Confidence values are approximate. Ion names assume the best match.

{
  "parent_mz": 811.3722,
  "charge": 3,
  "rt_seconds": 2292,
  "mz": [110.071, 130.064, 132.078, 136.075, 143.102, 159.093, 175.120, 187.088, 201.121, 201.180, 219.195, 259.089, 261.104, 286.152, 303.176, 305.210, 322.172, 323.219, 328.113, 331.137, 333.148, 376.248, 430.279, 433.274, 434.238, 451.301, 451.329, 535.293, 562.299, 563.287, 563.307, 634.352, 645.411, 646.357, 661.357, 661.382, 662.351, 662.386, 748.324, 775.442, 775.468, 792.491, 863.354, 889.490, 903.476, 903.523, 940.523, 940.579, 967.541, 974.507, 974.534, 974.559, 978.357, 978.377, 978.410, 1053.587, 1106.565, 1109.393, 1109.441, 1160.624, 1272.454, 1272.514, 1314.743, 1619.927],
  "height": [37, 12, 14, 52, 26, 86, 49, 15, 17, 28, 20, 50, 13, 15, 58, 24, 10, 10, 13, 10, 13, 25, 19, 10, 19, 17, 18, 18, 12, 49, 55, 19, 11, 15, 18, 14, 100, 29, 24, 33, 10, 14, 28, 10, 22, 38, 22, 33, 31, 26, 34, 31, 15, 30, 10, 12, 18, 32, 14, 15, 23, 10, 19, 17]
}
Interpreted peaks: 175.12 -> y1, 303.18 -> y2, 748.32 -> y6, 863.35 -> y7, 978.38 -> y8, 563.31 -> b2, 775.44 -> b4, 903.52 -> b5, 974.53 -> b6, 1160.62 -> b7, 286.15 -> y2-NH3, 535.29 -> a2, 136.08 -> Imm-Y, 159.09 -> Imm-W
Candidate peptides:
* [iTRAQ8plex]-EEVIQAWYMDDSNEDQR: 99%
Modified residues: an iTRAQ 8-plex tag on the N-terminus | Elemental formula: C96[13C]7H154N27[15N]O38S | Calculated monoisotopic mass: 2431.0905 Da | Cleavages seen: 10 of 16 | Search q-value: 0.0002 | Measured neutral mass: 2431.095 Da

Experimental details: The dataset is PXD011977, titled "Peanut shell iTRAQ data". The material is from Arachis hypogaea. Recorded for this sample: run type: fraction series; material: shell; extract: high-pH reversed-phase peptide fraction; itraq channels: mixed treatment conditions. Digestion of the proteins employed trypsin. The experiment used TripleTOF 5600 as its mass spectrometer.